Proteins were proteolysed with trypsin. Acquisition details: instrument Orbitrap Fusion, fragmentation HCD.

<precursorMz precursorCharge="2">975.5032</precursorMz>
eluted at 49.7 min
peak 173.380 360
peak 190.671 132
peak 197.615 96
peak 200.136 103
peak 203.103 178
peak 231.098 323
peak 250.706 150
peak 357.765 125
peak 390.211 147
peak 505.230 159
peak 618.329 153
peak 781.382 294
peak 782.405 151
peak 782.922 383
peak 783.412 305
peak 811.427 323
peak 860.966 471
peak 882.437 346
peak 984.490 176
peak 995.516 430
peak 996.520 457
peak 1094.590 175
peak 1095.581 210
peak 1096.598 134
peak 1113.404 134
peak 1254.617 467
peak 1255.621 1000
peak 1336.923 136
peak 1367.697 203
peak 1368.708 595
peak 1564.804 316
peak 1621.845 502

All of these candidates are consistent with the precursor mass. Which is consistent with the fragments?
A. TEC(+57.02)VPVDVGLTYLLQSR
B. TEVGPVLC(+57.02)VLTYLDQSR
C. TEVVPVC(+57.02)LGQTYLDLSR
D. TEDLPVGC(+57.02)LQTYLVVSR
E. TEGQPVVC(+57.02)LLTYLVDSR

B - TEVGPVLC(+57.02)VLTYLDQSR. How many b and y ions match? 2 for A, 11 for B, 2 for C, 1 for D and 2 for E.

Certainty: 0.99
Fragment annotation:
| m/z | ion |
|---|---|
| 203.10 | a2 |
| 231.10 | b2 |
| 390.21 | y3 |
| 505.23 | y4 |
| 618.33 | y5 |
| 781.38 | y6 |
| 782.41 | y13(2+) |
| 882.44 | y7 |
| 995.52 | y8 |
| 996.52 | y8+i |
| 1094.59 | y9 |
| 1254.62 | y10 |
| 1367.70 | y11 |